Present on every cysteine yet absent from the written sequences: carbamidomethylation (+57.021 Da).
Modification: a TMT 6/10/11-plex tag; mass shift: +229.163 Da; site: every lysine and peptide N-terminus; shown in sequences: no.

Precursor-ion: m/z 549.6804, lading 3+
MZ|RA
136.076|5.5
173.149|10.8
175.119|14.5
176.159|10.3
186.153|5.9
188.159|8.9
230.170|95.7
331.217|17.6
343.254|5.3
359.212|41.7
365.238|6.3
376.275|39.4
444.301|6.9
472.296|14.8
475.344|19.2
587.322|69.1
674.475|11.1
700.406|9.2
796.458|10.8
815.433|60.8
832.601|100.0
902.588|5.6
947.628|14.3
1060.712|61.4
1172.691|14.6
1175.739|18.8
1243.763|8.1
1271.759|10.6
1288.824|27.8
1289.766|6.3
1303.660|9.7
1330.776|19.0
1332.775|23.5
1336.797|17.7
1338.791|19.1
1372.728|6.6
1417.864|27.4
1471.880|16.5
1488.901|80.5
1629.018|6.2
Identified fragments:
  376.275 y1 +K
  475.344 y2 +V
  832.601 y3 +K
  947.628 y4 +D
  1060.712 y5 +I
  1175.739 y6 +D
  1288.824 y7 +I
  359.212 b1 +E
  472.296 b2 +I
  587.322 b3 +D
  700.406 b4 +I
  815.433 b5 +D
  1172.691 b6 +K
  1271.759 b7 +V
  331.217 a1
  444.301 a2
  1243.763 a7
  230.170 whole tag
Proposed sequence: EIDIDKVK [secure]
Modified residues: only the fixed ones
Calculated mass: 1646.0223 Da
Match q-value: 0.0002
Stretches of unproven order: none

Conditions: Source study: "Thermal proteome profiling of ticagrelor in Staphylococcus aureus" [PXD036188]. The sample derives from Staphylococcus aureus. Sample conditions: tmt mix: ticagrelor doses and temperatures (2D thermal proteome profiling). Digestion was done with trypsin. Run on Q Exactive.